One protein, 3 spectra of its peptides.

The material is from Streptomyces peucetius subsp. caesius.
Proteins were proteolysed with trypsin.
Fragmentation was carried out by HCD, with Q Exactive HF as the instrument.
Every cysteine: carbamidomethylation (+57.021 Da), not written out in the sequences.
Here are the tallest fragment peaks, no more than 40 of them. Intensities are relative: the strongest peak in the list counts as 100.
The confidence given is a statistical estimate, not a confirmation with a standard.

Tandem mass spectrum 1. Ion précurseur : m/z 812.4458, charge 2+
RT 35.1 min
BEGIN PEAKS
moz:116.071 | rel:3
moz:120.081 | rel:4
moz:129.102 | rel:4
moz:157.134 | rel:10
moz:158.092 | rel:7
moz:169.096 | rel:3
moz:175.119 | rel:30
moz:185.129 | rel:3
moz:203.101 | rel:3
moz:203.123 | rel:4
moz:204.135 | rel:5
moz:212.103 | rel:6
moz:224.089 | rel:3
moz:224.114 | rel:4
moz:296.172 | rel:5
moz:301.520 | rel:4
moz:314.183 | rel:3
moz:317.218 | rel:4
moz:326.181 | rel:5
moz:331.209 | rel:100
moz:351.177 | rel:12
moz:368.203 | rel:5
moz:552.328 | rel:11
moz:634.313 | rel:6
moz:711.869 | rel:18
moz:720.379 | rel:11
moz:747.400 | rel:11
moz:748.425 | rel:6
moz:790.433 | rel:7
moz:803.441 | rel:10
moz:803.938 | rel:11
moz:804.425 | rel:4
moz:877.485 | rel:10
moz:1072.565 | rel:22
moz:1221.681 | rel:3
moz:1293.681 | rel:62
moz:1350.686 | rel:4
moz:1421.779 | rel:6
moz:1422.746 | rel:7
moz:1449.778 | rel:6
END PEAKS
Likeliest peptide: ALPNRPVEISTDGVR (0.99)
Assigned peaks: 157.13 (a_2), 158.09 (y_1-NH3), 175.12 (y_1), 185.13 (b_2), 212.10 (int PN), 314.18 (y_3-NH3), 331.21 (y_3), 368.20 (int PNR), 552.33 (b_5), 634.31 (y_6), 711.87 (y_13-NH3++), 720.38 (y_13++), 747.40 (y_7), 803.44 (p-H2O++), 803.94 (p-NH3++), 877.49 (b_8), 1072.57 (y_10), 1293.68 (b_12), 1350.69 (b_13), 1421.78 (a_14), 1422.75 (y_13-NH3), 1449.78 (b_14)

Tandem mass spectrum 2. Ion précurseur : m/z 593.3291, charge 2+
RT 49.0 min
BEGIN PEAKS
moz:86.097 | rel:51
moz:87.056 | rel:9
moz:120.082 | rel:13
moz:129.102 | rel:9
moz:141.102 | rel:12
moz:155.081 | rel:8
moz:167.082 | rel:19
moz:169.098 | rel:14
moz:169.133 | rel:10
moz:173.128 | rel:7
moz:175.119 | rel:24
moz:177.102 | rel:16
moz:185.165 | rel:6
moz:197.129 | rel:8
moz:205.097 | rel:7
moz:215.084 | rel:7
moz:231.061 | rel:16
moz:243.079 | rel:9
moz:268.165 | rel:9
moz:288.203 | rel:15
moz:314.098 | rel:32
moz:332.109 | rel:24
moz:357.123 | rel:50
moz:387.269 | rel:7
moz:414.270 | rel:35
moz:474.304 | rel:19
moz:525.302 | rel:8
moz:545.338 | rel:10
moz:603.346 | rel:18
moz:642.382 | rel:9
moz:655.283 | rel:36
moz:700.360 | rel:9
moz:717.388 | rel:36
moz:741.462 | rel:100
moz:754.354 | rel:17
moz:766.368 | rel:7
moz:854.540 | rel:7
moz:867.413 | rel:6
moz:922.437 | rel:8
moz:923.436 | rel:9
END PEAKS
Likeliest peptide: DDTLPVLTGVR (0.99)
Assigned peaks: 86.10 (imm L/I), 175.12 (y_1), 231.06 (b_2), 314.10 (b_3-H2O), 332.11 (b_3), 545.34 (y_5), 741.46 (y_7), 854.54 (y_8)

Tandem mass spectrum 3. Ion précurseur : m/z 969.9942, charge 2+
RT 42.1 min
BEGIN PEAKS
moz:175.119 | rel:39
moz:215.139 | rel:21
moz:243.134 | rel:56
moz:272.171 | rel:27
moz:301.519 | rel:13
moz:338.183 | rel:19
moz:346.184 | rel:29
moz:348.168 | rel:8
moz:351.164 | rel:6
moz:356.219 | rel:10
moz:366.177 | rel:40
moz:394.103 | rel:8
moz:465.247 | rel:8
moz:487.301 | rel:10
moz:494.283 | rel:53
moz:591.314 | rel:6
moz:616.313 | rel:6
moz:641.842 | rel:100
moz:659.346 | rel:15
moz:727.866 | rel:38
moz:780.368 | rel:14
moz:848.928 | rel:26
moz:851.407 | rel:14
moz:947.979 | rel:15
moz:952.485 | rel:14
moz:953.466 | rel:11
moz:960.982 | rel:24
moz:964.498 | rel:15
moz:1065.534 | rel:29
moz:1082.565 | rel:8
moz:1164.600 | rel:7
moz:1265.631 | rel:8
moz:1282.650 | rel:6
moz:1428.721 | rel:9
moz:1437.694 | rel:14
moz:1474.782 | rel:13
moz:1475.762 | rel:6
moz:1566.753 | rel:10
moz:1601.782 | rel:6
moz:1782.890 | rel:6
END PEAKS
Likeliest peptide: IEIEGDTVTLASTDRYR (0.99)
Assigned peaks: 175.12 (y_1), 215.14 (a_2), 243.13 (b_2), 338.18 (y_2), 356.22 (b_3), 494.28 (y_3), 591.31 (y_10++), 641.84 (y_11++), 727.87 (y_13++), 780.37 (y_6-NH3), 848.93 (y_15++), 851.41 (y_7-NH3), 960.98 (p-H2O++), 1065.53 (y_9-NH3), 1082.57 (y_9), 1164.60 (y_10-NH3), 1437.69 (y_13-NH3), 1566.75 (y_14-NH3)

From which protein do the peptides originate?
Beta sliding clamp (dnaN, A0ABY6IBE1).

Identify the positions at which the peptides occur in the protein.
ALPNRPVEISTDGVR (80-94), DDTLPVLTGVR (146-156), IEIEGDTVTLASTDRYR (157-173).

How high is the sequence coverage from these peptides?
43 of 376 residues covered (11%).